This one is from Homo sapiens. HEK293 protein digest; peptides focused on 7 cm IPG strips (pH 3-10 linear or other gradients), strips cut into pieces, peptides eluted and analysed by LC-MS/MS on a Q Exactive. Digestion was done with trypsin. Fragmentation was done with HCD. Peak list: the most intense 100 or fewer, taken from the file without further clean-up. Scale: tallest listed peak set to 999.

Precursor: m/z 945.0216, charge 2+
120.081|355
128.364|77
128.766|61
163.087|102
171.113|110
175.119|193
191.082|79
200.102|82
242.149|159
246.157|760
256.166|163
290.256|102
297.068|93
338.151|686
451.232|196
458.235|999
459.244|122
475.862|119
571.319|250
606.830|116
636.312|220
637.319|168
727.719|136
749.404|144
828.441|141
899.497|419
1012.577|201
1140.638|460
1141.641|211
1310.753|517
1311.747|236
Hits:
  (+43.01)-FFLQGIQLNTILPDAR	almost certain, 99%
Intensity explained: 84%
Source protein: Lysosome-associated membrane glycoprotein 1 (LAMP1, P11279)
Organism: Homo sapiens
Order not shown by the fragments: N9-I11, P13-D14
Marked peaks:
120.08	immonium F
163.09	a1+
171.11	int(GI)
175.12	y1+
191.08	b1+
242.15	int(LQ)
246.16	y2+
338.15	b2+
451.23	b3+
458.24	y4+
571.32	y5+
636.31	b5+
637.32	b5+ iso1
749.40	b6+
899.50	y8+
1012.58	y9+
1140.64	y10+
1141.64	y10+ iso1
1310.75	y12+
1311.75	y12+ iso1